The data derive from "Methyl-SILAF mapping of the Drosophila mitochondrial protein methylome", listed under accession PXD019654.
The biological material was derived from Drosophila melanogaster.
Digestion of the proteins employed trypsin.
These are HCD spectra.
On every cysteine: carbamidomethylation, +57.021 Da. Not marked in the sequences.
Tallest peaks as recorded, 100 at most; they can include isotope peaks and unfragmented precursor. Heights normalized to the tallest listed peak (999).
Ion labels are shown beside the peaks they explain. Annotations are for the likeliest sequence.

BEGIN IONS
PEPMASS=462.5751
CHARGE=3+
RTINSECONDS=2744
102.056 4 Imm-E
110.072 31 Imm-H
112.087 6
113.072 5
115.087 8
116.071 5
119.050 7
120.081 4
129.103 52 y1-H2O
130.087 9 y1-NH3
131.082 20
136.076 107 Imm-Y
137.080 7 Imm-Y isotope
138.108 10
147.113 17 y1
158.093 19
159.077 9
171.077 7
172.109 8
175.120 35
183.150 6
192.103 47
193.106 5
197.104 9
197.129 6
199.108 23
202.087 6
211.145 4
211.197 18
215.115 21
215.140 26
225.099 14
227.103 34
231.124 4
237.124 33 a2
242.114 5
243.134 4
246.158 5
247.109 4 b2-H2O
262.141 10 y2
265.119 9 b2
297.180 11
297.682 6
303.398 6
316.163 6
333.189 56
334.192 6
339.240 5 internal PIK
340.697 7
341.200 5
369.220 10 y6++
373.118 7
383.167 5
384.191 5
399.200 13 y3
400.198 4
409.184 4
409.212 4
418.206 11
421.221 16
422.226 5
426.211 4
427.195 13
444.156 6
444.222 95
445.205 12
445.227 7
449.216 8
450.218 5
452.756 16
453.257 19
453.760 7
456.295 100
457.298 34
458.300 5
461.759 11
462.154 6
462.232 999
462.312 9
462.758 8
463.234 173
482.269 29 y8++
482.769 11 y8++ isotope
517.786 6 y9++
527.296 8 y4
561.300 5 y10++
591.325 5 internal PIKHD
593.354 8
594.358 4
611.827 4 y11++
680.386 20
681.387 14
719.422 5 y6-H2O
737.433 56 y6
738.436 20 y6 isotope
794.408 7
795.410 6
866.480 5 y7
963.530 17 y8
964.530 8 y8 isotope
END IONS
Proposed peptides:
* YTSAPEPIKHDK (very high)
Monoisotopic mass: 1384.6987 Da | Intensity explained: 19% | Source protein: Branched-chain-amino-acid aminotransferase (Bcat, Q9VYD5) | Protein positions: 61-72 | Taxon: Drosophila melanogaster | Precursor neutral mass: 1384.703 Da | Specificity: one end was not made by the enzyme